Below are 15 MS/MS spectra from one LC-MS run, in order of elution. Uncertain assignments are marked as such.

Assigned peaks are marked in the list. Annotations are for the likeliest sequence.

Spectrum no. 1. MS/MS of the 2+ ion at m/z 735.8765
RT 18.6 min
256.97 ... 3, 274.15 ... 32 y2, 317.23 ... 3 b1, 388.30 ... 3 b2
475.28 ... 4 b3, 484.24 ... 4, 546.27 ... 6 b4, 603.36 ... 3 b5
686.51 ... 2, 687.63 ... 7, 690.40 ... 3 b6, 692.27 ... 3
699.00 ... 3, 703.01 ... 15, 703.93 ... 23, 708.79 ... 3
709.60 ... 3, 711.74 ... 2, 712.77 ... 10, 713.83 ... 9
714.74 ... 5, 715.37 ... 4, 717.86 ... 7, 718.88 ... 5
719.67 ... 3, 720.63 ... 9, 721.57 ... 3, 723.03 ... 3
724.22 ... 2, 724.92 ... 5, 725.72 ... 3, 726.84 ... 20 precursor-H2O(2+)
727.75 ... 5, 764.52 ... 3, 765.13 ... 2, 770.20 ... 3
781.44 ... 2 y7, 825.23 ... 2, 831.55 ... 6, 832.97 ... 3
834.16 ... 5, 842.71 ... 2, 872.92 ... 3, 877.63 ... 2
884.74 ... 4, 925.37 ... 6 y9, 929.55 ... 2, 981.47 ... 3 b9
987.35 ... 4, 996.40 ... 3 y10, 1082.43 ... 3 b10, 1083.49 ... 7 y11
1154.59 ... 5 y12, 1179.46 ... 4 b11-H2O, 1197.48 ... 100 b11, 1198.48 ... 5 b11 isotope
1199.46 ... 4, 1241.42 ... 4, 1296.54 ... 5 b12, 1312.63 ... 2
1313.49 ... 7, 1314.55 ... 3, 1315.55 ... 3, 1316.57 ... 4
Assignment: (tmt)-SASAGSGSFTDVR (confident)
Theoretical neutral mass: 1469.7313 Da
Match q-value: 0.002
Residues the ladder does not order: G7-F9

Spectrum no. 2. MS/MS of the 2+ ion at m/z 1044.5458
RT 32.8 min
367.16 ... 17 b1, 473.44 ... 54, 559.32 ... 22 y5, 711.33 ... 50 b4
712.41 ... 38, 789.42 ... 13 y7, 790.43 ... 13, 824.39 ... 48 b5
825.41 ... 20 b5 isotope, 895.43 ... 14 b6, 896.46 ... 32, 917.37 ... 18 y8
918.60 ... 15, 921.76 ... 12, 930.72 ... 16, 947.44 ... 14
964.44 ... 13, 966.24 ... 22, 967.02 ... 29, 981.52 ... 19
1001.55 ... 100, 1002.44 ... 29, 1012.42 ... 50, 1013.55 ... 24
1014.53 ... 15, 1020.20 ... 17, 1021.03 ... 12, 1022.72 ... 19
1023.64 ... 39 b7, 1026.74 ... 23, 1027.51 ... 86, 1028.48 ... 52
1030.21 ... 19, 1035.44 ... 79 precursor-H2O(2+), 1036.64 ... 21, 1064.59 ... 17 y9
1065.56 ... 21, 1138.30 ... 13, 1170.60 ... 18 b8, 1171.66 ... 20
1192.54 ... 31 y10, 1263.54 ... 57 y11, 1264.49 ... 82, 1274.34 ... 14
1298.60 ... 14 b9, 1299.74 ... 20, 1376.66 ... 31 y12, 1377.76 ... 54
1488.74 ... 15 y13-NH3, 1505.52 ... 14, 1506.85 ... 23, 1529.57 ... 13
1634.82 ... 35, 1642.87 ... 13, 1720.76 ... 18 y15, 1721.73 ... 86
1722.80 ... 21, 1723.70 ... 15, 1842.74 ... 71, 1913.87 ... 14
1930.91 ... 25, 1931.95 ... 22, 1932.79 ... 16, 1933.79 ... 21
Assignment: (tmt)-HSQEIAQFQTELAEAR with an M+1 precursor (probable)
Theoretical neutral mass: 2086.0646 Da
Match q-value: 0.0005
Residues the ladder does not order: S2-E4, T10-E11, L12-R16

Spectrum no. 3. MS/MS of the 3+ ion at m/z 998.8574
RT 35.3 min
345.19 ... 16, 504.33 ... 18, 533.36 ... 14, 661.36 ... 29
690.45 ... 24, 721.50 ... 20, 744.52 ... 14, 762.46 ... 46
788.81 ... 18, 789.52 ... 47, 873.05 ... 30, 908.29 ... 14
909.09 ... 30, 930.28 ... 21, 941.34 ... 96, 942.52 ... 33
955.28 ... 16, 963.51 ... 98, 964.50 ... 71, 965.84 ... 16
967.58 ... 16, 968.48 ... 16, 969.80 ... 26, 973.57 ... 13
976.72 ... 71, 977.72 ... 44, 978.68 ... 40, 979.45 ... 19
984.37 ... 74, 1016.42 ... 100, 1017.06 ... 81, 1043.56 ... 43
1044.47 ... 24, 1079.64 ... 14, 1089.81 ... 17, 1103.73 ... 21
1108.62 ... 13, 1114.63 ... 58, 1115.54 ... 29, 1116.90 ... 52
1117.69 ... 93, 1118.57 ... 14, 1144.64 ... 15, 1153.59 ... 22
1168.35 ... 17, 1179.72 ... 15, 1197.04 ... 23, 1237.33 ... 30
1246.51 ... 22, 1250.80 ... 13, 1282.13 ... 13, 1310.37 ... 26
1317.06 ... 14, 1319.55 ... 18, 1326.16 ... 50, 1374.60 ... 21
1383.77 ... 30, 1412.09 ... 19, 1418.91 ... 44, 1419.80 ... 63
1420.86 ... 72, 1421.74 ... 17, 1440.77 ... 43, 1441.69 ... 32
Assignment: unidentified

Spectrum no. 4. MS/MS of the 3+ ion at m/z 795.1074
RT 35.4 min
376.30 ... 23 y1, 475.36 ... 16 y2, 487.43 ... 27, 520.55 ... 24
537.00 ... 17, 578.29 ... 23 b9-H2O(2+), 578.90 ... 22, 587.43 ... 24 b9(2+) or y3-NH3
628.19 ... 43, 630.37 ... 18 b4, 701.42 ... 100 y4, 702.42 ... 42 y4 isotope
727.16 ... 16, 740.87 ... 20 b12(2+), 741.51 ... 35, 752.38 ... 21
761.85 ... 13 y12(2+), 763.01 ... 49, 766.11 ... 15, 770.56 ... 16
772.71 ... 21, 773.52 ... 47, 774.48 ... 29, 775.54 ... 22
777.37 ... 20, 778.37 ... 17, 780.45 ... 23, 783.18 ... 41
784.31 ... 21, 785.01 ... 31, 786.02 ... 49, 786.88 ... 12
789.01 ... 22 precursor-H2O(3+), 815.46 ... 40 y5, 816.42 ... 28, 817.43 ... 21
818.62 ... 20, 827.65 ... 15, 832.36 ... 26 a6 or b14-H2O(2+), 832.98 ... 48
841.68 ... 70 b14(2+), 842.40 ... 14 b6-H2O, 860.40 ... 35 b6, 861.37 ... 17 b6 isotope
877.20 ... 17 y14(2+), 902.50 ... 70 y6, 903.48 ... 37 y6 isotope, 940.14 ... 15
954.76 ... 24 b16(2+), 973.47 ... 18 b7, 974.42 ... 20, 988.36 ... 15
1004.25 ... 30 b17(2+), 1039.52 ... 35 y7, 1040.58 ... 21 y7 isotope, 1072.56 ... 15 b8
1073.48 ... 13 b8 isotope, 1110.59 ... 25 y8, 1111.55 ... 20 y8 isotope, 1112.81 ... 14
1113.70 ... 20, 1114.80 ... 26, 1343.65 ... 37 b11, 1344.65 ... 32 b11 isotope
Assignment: (tmt)-STPDTELVTVAHSNPEVK(tmt) with an M+1 precursor (confident)
Theoretical neutral mass: 2381.2844 Da
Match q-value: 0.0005
Residues the ladder does not order: S1-D4, T5-E6, T9-V10, P15-E16

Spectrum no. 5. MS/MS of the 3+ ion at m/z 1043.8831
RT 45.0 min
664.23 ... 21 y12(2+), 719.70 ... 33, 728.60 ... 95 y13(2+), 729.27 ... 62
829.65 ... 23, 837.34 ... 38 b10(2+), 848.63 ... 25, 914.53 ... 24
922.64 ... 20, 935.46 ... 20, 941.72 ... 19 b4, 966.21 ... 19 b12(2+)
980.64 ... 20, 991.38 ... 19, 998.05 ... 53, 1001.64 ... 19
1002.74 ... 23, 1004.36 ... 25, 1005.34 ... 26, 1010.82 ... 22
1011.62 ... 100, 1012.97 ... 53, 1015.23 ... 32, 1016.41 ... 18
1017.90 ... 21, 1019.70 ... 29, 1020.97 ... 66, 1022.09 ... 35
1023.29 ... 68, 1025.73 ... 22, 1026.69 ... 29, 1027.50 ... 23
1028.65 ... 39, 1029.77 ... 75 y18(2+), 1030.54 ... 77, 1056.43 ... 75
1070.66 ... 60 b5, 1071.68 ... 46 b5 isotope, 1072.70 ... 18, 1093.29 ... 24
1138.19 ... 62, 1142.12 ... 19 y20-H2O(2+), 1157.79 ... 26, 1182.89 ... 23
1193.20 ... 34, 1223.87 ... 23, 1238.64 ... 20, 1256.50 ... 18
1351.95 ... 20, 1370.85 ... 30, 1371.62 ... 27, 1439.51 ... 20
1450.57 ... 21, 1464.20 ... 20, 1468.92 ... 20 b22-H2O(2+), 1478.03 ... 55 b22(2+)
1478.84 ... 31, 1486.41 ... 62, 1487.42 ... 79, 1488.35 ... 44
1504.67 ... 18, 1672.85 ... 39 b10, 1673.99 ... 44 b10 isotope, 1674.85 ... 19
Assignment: (tmt)-K(tmt)QLIEPVQYDEQ(deam)GMAFSTSEGRR with an M+1 precursor (unlikely); alternatively (tmt)-K(tmt)Q(deam)LIEPVQYDEQGMAFSTSEGRR with an M+1 precursor (unlikely); alternatively (tmt)-K(tmt)QLIEPVQ(deam)YDEQGMAFSTSEGRR with an M+1 precursor (unlikely); alternatively (tmt)-K(tmt)QLIEPVQYDEQGMAFSTSEGRR with an M+2 precursor (unlikely)

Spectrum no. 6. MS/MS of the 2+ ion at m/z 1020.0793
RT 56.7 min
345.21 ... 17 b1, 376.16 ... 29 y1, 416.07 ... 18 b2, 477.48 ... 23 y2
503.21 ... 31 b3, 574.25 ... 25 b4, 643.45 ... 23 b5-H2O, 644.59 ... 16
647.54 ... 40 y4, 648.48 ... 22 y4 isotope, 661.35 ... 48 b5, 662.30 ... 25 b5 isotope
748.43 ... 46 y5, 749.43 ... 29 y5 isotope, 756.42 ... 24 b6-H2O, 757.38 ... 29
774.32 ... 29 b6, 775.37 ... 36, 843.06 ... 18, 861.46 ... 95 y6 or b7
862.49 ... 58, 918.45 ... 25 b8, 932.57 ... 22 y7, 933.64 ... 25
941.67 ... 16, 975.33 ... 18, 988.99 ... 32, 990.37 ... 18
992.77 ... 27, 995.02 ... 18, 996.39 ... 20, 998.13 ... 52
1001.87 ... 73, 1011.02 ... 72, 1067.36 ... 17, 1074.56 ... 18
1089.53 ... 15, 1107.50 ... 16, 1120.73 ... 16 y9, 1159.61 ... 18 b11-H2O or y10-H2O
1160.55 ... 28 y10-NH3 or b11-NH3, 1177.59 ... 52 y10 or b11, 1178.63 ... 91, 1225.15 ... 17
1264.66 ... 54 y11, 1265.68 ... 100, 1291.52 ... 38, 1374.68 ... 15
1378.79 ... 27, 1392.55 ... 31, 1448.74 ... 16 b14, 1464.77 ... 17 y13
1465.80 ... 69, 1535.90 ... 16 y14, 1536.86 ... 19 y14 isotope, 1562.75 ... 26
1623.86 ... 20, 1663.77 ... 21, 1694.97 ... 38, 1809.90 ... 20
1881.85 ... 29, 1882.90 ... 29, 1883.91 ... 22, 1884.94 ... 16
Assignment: (tmt)-DASASLSGTSALTGLTK(tmt) with an M+1 precursor (confident)
Theoretical neutral mass: 2037.1359 Da
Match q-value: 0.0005
Residues the ladder does not order: S7-G8, T9-S10, A11-L12

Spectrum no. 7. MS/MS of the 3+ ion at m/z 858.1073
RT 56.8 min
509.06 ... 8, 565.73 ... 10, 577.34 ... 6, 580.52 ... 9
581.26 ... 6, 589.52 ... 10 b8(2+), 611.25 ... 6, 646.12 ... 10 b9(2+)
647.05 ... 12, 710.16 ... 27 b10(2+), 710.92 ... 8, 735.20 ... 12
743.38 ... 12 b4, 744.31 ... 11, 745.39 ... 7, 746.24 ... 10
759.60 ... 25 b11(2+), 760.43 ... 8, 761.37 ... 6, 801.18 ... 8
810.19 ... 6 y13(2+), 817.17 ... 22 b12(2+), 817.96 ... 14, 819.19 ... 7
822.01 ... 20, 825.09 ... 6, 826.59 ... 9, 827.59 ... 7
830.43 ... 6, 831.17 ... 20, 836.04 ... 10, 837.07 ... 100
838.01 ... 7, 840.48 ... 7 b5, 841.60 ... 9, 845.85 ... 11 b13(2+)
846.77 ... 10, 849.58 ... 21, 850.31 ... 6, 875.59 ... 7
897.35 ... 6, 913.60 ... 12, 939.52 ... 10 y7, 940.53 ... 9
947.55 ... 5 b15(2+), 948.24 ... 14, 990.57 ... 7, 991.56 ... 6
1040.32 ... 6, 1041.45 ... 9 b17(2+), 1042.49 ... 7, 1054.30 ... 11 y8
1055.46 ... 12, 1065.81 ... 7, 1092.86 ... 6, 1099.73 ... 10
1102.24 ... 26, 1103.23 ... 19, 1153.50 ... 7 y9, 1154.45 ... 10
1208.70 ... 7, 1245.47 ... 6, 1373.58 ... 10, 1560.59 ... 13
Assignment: (tmt)-DC(nem)GIPLSHLQVDGGM(ox)TSNK(tmt) with an M+1 precursor (confident)
Theoretical neutral mass: 2570.2875 Da
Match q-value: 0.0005
Residues the ladder does not order: D1-I4, S7-H8, G14-M15, T16-S17, N18-K19

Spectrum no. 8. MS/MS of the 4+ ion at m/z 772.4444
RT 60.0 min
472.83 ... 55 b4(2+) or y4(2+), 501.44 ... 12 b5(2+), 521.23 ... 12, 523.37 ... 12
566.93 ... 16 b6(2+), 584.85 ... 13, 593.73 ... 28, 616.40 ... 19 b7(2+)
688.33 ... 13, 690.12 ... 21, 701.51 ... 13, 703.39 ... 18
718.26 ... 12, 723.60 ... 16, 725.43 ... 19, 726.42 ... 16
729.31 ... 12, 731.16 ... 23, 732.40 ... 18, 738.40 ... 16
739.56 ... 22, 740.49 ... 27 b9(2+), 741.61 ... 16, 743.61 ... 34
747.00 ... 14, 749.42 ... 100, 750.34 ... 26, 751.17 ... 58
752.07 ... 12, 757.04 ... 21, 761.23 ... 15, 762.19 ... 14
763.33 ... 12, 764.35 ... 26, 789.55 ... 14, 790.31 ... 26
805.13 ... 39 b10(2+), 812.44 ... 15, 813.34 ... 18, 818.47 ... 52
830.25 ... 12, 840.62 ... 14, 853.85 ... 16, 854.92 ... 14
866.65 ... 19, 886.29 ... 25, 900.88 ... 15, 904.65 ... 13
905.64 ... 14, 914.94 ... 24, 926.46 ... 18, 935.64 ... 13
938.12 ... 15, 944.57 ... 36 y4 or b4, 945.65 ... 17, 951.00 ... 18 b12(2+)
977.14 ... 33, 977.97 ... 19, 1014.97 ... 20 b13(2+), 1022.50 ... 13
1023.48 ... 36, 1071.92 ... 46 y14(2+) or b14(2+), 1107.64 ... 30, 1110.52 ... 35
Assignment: (tmt)-K(tmt)LEDGMVFTEYEQIPNK(tmt)K(tmt) with an M+1 precursor (confident)
Theoretical neutral mass: 3084.7341 Da
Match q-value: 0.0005
Residues the ladder does not order: K1-G5, F8-T9, Y11-E12, I14-K18

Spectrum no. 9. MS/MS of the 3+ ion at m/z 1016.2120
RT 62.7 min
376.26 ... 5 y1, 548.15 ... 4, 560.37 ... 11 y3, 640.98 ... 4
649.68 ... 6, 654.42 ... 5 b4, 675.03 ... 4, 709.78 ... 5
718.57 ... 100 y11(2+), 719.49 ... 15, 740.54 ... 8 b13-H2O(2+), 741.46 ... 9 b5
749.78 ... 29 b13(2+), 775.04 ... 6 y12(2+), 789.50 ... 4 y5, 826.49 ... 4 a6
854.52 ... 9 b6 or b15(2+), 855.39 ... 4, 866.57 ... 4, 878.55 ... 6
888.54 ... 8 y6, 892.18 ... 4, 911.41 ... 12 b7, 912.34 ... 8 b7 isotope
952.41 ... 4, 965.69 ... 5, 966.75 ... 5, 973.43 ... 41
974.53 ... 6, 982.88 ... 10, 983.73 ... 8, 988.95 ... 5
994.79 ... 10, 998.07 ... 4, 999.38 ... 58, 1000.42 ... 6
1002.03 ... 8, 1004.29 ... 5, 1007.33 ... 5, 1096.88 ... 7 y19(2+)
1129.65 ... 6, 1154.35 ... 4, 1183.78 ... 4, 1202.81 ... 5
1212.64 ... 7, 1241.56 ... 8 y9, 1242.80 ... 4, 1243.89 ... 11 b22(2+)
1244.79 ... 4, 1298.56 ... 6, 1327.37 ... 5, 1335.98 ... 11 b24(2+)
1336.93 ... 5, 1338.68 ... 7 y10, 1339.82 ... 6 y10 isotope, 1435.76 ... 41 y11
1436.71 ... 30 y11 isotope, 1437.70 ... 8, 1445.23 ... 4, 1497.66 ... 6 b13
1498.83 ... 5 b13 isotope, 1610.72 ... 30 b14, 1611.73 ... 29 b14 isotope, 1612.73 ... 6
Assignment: (tmt)-YGGFSLGVSNSQALPPSHEVNDAIK(tmt) with an M+1 precursor (probable)
Theoretical neutral mass: 3044.5973 Da
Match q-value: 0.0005
Residues the ladder does not order: Y1-F4, V8-A13, S17-E19, N21-D22, A23-I24

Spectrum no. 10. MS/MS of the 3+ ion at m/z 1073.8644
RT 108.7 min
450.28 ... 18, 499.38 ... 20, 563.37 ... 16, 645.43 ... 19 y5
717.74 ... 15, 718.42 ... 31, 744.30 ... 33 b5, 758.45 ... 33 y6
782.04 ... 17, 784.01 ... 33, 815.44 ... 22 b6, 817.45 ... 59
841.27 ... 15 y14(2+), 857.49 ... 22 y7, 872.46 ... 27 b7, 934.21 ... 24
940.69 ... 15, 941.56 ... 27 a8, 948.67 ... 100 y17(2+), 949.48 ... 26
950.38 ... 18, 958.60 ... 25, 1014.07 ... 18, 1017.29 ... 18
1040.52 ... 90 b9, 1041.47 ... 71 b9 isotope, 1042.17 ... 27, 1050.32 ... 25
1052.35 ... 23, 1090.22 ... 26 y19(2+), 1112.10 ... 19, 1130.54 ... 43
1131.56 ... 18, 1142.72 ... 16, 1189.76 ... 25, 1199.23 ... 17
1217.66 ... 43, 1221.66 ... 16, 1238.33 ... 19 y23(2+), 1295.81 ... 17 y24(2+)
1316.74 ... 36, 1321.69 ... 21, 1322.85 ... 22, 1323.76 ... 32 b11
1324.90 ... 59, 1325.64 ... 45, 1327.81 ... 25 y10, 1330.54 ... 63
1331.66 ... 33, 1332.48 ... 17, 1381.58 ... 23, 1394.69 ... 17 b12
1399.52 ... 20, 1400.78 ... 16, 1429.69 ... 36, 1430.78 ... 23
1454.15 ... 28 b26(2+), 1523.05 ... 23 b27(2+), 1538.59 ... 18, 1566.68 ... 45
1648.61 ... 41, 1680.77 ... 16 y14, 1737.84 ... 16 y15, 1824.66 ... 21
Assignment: (tmt)-AQEADAGPAPWASGPNAAC(nem)ELVLTTMHR with an M+1 precursor (confident)
Theoretical neutral mass: 3217.5488 Da
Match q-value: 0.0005
Residues the ladder does not order: A1-A4, P8-A9, P10-W11, P15-A18, C19-L21, T24-M26

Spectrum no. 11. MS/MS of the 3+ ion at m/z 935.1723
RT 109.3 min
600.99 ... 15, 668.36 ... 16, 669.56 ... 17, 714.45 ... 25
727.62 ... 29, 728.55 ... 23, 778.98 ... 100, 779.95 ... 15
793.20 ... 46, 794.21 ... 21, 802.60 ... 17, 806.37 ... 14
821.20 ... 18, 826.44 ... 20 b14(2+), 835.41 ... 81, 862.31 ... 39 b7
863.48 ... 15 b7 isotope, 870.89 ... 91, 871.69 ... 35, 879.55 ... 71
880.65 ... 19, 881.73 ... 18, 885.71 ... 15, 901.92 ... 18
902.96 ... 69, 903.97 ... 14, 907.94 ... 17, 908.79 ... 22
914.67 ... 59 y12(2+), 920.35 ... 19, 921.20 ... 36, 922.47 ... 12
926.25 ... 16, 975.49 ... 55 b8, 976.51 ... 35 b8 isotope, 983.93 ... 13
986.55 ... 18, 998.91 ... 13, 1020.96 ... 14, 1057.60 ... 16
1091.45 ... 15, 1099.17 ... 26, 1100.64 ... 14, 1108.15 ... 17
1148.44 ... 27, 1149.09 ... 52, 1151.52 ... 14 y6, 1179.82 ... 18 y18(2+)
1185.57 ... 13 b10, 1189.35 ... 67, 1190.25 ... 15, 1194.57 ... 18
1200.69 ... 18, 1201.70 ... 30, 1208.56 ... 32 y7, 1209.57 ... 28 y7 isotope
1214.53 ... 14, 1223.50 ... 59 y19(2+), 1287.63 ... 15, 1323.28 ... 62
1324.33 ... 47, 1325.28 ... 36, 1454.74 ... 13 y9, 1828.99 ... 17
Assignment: (tmt)-QSGSTTALPLYFVGLYC(nem)DRK(tmt) with an M+1 precursor (likely)

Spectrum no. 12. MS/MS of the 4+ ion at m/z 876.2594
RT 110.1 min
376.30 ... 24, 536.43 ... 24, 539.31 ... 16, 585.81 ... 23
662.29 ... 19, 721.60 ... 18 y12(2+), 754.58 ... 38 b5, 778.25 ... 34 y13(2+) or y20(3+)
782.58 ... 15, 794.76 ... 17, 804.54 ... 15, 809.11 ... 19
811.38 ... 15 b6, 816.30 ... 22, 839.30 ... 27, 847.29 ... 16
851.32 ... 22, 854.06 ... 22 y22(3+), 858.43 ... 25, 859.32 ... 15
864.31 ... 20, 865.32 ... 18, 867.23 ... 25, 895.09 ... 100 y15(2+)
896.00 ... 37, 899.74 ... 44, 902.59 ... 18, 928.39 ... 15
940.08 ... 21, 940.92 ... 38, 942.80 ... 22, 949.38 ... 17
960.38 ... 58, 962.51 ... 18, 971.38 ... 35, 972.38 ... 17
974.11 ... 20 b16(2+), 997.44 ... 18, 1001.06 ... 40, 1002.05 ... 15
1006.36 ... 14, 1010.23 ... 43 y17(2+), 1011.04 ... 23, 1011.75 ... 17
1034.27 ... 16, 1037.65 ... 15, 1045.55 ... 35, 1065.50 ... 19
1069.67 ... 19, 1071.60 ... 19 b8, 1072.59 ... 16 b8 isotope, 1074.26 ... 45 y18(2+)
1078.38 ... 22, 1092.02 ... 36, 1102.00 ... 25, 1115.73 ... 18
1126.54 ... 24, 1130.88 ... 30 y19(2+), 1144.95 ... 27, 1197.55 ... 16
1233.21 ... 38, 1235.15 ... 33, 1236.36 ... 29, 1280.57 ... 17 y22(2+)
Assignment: (tmt)-LLLANGMEVALQTEPHLLAGTVNPTVGK(tmt)R with an M+1 precursor (likely)

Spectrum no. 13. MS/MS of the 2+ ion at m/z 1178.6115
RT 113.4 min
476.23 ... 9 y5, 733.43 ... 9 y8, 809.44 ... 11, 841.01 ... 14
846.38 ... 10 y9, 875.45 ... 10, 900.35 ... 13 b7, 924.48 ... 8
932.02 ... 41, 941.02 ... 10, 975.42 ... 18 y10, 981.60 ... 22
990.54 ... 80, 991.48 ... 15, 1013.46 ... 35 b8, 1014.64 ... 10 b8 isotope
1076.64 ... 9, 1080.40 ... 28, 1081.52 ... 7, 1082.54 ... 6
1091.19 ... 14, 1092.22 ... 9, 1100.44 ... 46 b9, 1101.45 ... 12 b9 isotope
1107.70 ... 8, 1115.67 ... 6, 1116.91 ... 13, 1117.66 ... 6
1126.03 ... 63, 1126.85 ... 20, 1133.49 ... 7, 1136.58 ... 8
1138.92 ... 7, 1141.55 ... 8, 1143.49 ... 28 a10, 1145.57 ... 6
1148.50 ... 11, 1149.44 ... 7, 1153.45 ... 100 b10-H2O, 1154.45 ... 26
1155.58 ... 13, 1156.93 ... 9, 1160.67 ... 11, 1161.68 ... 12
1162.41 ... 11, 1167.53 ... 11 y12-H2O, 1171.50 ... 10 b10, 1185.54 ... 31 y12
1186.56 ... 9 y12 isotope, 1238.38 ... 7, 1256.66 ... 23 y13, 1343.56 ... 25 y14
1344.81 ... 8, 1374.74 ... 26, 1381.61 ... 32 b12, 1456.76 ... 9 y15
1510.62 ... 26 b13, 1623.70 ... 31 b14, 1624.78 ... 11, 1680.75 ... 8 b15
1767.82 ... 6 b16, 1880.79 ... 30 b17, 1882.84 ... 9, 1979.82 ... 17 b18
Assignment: (tmt)-GPSENGELSAPLELGSLVN(deam)GVS (probable)
Theoretical neutral mass: 2355.2008 Da
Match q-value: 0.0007
Residues the ladder does not order: G1-E7, P11-L12, N19-S22

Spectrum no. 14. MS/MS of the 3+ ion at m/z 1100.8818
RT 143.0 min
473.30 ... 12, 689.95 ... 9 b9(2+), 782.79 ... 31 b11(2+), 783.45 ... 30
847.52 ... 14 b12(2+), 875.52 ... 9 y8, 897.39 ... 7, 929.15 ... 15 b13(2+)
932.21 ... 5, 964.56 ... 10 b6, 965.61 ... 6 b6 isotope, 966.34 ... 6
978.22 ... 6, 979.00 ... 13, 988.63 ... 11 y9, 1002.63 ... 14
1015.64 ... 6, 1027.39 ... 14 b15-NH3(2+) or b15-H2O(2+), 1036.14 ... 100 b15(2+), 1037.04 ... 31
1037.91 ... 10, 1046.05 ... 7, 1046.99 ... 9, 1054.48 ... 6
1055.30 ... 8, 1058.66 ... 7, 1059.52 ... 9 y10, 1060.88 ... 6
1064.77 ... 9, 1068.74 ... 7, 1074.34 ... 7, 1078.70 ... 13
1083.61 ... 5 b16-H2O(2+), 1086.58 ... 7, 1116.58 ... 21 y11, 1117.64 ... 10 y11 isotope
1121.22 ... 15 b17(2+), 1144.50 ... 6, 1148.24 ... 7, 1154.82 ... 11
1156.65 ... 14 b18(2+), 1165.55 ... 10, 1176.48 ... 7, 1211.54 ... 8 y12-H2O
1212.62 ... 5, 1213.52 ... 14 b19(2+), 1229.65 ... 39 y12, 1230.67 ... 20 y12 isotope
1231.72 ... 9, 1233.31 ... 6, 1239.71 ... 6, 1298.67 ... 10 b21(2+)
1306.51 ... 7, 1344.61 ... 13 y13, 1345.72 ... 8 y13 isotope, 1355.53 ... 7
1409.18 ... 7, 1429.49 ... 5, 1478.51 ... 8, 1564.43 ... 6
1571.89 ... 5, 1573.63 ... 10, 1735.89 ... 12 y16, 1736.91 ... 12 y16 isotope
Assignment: (tmt)-NC(nem)GSFTREEADEYVDIGALNGIFVLGR with an M+1 precursor (likely); alternatively (tmt)-N(deam)C(nem)GSFTREEADEYVDIGALNGIFVLGR (unlikely)

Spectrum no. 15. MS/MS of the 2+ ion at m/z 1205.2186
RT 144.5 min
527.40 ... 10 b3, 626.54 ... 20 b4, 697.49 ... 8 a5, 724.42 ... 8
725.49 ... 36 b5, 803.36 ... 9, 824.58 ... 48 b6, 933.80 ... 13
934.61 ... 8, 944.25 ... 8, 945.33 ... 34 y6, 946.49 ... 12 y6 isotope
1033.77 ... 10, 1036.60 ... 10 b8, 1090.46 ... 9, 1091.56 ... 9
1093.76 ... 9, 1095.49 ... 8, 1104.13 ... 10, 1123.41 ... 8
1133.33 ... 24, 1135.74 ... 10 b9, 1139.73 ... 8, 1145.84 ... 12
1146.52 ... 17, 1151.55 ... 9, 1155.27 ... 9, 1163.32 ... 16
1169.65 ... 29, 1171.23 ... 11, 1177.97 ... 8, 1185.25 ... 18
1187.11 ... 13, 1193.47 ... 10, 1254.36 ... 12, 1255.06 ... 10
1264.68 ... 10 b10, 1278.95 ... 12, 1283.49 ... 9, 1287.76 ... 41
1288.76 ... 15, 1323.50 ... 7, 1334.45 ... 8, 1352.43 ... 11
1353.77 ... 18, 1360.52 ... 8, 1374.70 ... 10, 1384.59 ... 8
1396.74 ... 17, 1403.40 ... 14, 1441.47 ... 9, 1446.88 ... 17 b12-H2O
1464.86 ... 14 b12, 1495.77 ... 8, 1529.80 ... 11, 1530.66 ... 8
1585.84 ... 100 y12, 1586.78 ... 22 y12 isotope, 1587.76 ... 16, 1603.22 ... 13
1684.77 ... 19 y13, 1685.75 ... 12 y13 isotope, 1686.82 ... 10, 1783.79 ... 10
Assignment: (tmt)-LIAVVVPDVESLPSWAQK(tmt) (confident)
Theoretical neutral mass: 2408.4085 Da
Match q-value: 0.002
Residues the ladder does not order: L1-A3, P7-D8, S11-L12, P13-K18

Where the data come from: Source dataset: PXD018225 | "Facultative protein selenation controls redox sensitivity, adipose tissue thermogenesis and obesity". Species of origin: Mus musculus. Enzyme used for proteolysis: trypsin. Spectra were recorded on LTQ Orbitrap Velos using CID fragmentation. Fragment masses are of low resolution, good to about 0.5 m/z.